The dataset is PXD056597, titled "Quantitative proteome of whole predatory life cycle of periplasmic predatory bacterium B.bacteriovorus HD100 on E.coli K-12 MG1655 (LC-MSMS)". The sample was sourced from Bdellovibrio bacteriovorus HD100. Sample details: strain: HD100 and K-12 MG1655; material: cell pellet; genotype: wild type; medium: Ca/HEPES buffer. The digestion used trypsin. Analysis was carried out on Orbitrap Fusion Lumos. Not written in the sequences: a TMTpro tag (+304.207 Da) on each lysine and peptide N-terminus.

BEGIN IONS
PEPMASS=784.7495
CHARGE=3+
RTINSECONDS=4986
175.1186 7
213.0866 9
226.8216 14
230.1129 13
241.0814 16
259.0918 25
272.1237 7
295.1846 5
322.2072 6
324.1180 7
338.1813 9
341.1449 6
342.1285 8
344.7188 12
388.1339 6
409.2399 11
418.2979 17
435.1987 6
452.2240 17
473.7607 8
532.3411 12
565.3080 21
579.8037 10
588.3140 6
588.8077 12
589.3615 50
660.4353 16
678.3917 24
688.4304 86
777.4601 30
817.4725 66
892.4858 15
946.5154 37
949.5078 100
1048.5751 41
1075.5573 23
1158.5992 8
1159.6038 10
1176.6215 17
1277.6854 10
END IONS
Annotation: 949.5078 -> y8 | 688.4304 -> b4 | 817.4725 -> b5 | 589.3615 -> b3 | 1048.5751 -> y9 | 946.5154 -> b6 | 777.4601 -> y6 | 259.0918 -> int EE | 678.3917 -> y5 | 1075.5573 -> b7 | 565.3080 -> y4 | 418.2979 -> b1 | 1176.6215 -> precursor^2 | 452.2240 -> y3 | 660.4353 -> a4 | 241.0814 -> int EE-H2O | 892.4858 -> y7 | 230.1129 -> int TQ | 532.3411 -> b2 | 1277.6854 -> y11 | 1159.6038 -> y10-NH3 | 338.1813 -> y2 | 1158.5992 -> b8-H2O | 272.1237 -> int VGD | 175.1186 -> y1 | 388.1339 -> int EEE | 435.1987 -> y3-NH3
Proposed peptide: LNGVEEETQVGDVLLNYR
Estimated probability: 99%
Other contenders: nothing close
Monoisotopic mass: 2351.2293 Da
Share of listed intensity explained: 86%
Bonds covered: 16 of 17
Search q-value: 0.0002
Source protein: Transporter (Bd0260, Q6MR39)
Location: 84-101
Species: Bdellovibrio bacteriovorus
Observed mass: 2351.227 Da